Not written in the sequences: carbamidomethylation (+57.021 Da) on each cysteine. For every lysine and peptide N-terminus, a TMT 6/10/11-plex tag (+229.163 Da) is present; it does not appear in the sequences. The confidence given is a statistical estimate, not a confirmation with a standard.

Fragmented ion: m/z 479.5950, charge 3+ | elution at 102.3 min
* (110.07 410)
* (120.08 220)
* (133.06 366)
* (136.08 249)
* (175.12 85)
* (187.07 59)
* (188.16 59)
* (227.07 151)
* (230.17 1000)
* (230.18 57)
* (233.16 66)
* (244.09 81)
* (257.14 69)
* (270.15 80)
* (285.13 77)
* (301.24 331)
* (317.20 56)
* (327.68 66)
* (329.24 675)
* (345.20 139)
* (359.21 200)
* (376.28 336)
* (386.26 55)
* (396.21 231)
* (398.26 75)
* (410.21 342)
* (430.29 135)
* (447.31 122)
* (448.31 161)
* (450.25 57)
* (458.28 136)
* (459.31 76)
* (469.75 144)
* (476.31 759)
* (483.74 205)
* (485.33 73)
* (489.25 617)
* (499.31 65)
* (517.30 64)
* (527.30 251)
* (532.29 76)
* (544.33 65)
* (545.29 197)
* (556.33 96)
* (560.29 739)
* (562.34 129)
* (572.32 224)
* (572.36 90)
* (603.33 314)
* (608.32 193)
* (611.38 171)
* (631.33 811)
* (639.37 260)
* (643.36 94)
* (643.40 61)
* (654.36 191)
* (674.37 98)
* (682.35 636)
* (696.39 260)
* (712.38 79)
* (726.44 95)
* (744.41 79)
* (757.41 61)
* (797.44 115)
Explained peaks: 230.17 -> tag ion | 572.32 -> b3 | 120.08 -> immonium F | 608.32 -> y5 | 345.20 -> b1 | 458.28 -> b2 | 430.29 -> a2 | 643.36 -> b4 | 175.12 -> y1 | 712.38 -> b5-H2O | 544.33 -> a3 | 450.25 -> y3 | 317.20 -> a1
Peptide candidates:
* DLNASVSAFQR: very likely
Modified residues: only the fixed ones
Molecular formula: C59[13C]4H102N17[15N]O20
Share of listed intensity explained: 18%
Cleavages seen: 7 of 10
Neutral mass: 1435.763 Da
Order not fixed by the main ion series: S5-V6, S7-A8, F9-Q10

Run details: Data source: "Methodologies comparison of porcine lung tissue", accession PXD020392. Species: Sus scrofa domesticus. The digest was prepared with trypsin. Data were collected with HCD fragmentation on Orbitrap Fusion Lumos.